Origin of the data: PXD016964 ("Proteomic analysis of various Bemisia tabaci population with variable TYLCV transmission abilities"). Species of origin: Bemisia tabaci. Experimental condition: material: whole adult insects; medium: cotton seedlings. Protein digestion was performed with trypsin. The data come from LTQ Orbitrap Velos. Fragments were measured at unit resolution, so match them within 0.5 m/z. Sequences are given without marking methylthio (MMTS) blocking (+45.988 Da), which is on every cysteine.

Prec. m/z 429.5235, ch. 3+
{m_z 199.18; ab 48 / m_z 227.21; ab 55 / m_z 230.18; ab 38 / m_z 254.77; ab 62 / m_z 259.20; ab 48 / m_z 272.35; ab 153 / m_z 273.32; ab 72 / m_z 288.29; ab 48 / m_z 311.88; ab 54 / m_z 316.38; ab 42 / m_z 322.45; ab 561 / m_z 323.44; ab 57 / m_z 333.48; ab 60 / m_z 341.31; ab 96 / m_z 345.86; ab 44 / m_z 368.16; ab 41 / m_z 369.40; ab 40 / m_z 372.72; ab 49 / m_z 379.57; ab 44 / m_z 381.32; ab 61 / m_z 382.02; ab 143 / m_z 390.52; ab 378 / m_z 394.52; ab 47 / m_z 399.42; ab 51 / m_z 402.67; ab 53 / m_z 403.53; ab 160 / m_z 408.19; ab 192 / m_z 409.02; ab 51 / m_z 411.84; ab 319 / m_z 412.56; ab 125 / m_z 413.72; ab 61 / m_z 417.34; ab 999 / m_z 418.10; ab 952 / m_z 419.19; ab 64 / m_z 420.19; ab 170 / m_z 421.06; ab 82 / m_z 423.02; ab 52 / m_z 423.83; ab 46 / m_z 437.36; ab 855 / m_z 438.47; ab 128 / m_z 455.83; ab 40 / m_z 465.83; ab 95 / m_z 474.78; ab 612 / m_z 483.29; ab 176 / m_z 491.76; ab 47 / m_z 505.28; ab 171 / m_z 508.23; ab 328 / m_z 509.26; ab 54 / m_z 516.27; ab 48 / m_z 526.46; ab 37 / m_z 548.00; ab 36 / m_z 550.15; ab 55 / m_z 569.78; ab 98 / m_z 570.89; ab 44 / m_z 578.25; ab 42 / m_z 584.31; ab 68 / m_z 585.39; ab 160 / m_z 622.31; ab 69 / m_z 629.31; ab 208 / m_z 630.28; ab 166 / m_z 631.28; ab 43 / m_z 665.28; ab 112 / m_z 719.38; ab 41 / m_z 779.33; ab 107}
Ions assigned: 437.36 is y3, 508.23 is y4, 622.31 is y5, 578.25 is y9 2+, 288.29 is b2, 665.28 is b5, 779.33 is b6, 390.52 is b6 2+, 483.29 is b8 2+, 420.19 is y3-NH3, 438.47 is y3 isotope, 509.26 is y4 isotope
Leading candidate: MRFDDNADFR
Est. probability: 99%
Modified residues: none
Theoretical neutral mass: 1285.5510 Da
Mass error: -1.8 ppm
Intensity explained: 26%
Protein: Succinate--CoA ligase [ADP-forming] subunit beta, mitochondrial (BEMITA_LOCUS5325, A0A9P0A829)
Position in protein: 262-271
Species: Bemisia tabaci
Neutral mass: 1285.549 Da
Order not fixed by the main ion series: F3-D5, F9-R10